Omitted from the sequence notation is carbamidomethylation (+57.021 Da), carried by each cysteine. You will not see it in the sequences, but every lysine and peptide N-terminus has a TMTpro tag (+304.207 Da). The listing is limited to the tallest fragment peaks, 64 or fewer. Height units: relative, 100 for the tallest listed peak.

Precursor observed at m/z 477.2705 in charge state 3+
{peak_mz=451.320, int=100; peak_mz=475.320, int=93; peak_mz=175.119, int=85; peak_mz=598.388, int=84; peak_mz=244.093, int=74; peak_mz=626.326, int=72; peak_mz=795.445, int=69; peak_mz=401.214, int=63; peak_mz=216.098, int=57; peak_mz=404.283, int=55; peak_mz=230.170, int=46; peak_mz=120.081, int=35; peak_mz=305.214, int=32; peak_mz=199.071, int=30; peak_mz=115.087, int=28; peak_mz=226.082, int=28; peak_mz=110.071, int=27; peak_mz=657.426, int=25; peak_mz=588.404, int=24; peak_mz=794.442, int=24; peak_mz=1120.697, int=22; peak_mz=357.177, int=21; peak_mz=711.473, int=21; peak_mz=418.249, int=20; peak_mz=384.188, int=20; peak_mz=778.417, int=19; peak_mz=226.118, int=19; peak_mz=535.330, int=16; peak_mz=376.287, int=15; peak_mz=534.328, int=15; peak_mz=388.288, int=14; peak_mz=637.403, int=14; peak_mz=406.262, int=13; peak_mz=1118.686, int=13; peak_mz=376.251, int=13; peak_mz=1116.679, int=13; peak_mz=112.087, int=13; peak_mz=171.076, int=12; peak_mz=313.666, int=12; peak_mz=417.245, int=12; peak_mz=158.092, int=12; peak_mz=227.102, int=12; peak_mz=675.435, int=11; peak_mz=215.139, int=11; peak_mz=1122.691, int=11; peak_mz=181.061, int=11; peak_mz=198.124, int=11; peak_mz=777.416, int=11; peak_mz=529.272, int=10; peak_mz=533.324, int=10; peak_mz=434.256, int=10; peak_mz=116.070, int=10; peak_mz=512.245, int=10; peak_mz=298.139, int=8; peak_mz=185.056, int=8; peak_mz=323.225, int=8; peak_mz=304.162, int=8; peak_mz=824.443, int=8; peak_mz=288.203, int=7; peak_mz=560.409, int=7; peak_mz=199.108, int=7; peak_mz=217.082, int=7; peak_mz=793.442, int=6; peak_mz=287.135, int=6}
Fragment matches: y(1) +R = 175.12 | y(2) +E = 304.16 | y(3) +P = 401.21 | y(4) +Q = 529.27 | y(5) +P = 626.33 | y(5)^2 = 313.67 | b(1) +V = 404.28 | b(2) +A = 475.32 | b(3) +L = 588.40 | b(4) +S = 675.44 | y(1)-NH3 = 158.09 | y(2)-NH3 = 287.14 | y(3)-NH3 = 384.19 | y(4)-NH3 = 512.25 | b(4)-H2O = 657.43 | a(1) = 376.29 | a(3) = 560.41 | Imm-R-NH3 = 112.09 | cleaved tag = 305.21
Best hit: VALSEPQPER (prob. 99%)
PTMs: only the fixed ones
Molecular formula: C56[13C]7H105N15[15N]2O20
Calculated monoisotopic mass: 1428.7897 Da
From protein: Serrate RNA effector molecule homolog (SRRT, Q9BXP5)
Protein's organism: Homo sapiens

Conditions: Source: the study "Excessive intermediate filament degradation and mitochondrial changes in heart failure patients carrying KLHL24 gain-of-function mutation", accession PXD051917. Material from Homo sapiens was analysed. Protease: trypsin. The measurements used Orbitrap Exploris 480 as the mass spectrometer and HCD for fragmentation.